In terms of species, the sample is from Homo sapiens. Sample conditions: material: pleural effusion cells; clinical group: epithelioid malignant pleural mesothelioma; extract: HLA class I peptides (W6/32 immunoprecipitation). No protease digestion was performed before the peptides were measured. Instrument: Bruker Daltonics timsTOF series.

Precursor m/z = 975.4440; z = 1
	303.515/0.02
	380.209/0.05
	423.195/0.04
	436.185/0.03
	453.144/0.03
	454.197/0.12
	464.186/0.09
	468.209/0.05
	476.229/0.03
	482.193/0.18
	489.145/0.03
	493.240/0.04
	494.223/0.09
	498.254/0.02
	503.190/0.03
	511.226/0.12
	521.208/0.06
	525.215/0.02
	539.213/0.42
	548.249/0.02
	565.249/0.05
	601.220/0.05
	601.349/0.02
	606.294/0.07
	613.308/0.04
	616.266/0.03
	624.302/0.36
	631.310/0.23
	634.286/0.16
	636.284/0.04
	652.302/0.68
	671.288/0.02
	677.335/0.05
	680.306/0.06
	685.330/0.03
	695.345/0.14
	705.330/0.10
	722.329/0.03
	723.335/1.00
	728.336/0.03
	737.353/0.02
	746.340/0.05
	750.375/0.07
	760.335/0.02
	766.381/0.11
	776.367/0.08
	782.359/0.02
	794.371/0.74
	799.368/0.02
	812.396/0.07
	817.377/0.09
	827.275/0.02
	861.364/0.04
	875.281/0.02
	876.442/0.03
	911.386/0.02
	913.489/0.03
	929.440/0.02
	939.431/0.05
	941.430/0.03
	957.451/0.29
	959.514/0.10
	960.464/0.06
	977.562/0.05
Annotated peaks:
y6 631.310
y7 +D 746.340
y8 +A 817.377
b5 482.193
b6 +G 539.213
b7 +L 652.302
b8 +A 723.335
b9 +A 794.371
y7-H2O 728.336
y8-H2O 799.368
b5-H2O 464.186
b6-H2O 521.208
b7-H2O 634.286
b8-H2O 705.330
b9-H2O 776.367
a5 454.197
a6 511.226
a7 624.302
a8 695.345
a9 766.381
DHGL internal 423.195
Best candidate: GTADHGLAAY
Estimated confidence: 0.99
Theoretical neutral mass: 974.4458 Da
Precursor error: -9.3 ppm
Explained intensity: 71%
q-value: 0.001
Protein: P2Y purinoceptor 11 (P2RY11, Q96G91)
Taxon: Homo sapiens
Residues whose order the peaks leave open: G1-T2